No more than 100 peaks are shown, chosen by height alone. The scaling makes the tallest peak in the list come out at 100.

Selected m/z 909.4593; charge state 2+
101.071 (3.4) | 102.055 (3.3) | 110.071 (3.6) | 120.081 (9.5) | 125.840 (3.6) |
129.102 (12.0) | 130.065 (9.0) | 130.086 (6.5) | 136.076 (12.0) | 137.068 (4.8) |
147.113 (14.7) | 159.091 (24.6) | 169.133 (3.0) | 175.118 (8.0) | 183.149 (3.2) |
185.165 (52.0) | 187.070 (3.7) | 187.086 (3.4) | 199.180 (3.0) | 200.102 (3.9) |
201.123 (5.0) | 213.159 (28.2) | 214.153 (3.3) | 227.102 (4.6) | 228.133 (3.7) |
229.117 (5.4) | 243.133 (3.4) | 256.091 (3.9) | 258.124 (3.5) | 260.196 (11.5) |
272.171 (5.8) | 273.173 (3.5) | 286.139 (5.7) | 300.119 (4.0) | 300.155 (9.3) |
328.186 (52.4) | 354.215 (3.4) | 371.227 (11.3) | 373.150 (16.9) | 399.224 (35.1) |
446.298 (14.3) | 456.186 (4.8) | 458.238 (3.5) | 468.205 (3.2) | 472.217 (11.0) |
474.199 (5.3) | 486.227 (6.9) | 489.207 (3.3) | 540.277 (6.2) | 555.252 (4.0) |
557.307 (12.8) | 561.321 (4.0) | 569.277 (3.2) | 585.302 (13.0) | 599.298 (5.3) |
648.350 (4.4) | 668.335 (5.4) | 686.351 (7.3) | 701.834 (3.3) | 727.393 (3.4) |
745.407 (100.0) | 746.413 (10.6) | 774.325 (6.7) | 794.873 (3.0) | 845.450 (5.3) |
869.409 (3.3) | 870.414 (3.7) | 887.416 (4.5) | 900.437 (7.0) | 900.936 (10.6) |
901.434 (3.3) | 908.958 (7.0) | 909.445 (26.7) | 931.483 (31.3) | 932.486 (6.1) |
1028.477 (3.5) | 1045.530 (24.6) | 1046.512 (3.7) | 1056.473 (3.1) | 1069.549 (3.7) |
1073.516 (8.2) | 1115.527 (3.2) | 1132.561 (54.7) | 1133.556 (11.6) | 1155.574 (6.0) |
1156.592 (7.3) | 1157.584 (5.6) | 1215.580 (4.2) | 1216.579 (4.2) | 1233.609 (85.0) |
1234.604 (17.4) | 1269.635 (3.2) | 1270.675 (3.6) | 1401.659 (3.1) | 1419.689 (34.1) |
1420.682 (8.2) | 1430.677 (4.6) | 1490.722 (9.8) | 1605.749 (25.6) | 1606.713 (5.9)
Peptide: VIDAWTSNWPSDSVLK
ID confidence: firm
Molecular formula: C83H124N20O26
Calculated mass: 1816.8996 Da
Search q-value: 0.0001
Measured neutral mass: 1816.904 Da
Residues whose order the peaks leave open: V1-I2, S13-V14
Identified fragments:
* 129.102 = y1-H2O
* 130.086 = y1-NH3
* 147.113 = y1
* 159.091 = W immonium
* 185.165 = a2
* 187.070 = internal DA
* 201.123 = internal ID-CO
* 213.159 = b2
* 229.117 = internal ID
* 258.124 = internal AW
* 260.196 = y2
* 300.119 = internal PSD
* 300.155 = internal IDA
* 328.186 = b3
* 371.227 = a4
* 373.150 = internal DAW
* 399.224 = b4
* 446.298 = y4
* 474.199 = internal DAWT
* 489.207 = internal WTSN
* 557.307 = a5
* 561.321 = y5
* 585.302 = b5
* 599.298 = internal PSDSVL
* 648.350 = y6
* 668.335 = b6-H2O
* 686.351 = b6
* 701.834 = y12-NH3²⁺
* 727.393 = y7-H2O
* 745.407 = y7
* 746.413 = y7 isotope
* 794.873 = y14-NH3²⁺
* 869.409 = b8-H2O
* 887.416 = b8
* 900.936 = prec-NH3²⁺
* 901.434 = prec-NH3²⁺ isotope
* 931.483 = y8
* 932.486 = y8 isotope
* 1045.530 = y9
* 1056.473 = b9-NH3
* 1115.527 = y10-NH3
* 1132.561 = y10
* 1133.556 = y10 isotope
* 1233.609 = y11
* 1234.604 = y11 isotope
* 1419.689 = y12
* 1420.682 = y12 isotope
* 1490.722 = y13
* 1605.749 = y14

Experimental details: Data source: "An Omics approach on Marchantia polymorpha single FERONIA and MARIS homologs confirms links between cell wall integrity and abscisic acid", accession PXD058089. The sample was prepared from Marchantia polymorpha. Sample conditions: run type: fraction series; material: thallus with rhizoids; pooled conditions: Tak-1, Tak-2, Mpfer-1, Mpmri-1; extract: strong cation exchange fractionation; fraction: SCX fraction 7. Digestion enzyme: trypsin. Mass spectrometer Q Exactive Plus, fragmentation HCD.